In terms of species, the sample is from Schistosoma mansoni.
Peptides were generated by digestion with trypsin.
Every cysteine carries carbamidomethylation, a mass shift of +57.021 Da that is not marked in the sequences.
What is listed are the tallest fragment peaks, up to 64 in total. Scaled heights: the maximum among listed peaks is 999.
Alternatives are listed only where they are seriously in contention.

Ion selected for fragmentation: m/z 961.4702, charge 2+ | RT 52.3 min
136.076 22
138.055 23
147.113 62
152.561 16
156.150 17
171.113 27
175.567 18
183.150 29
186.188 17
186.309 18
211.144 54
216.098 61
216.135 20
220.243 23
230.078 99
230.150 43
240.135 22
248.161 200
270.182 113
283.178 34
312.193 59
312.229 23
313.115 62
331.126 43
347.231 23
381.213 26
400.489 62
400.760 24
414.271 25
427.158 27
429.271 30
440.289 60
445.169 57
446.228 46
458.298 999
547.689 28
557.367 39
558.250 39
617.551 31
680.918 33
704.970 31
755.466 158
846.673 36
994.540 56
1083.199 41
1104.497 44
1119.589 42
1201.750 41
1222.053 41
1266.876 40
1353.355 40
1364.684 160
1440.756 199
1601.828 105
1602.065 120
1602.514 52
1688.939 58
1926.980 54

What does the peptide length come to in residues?
The peptide has 17 residues.

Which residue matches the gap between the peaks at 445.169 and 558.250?
The gap amounts to 113.081; the matching residue is leucine or isoleucine (L/I) at residue mass 113.084.

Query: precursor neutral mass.
In daltons, 1920.926, from (m/z − 1.00728) × 2.

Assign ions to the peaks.
136.076	immonium Y
147.113	y1
183.150	int(PL-CO)
211.144	int(PL)
216.098	int(NT)
230.078	b2
230.150	y2-H2O
248.161	y2
312.193	int(PLT)
313.115	b3-H2O
331.126	b3
427.158	b4-H2O
440.289	y4-H2O
445.169	b4
458.298	y4
557.367	y5
558.250	b5
755.466	y7
1364.684	y12

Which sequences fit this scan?
DNTNINMYSNPTVPLTK, 0.99

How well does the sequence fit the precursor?
Theory gives m/z 961.4698; the error is then +0.4 ppm.

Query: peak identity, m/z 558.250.
For m/z 558.250, the assignment is b5: the first 5 residues (DNTNI), charge 1+.

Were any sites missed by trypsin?
None present.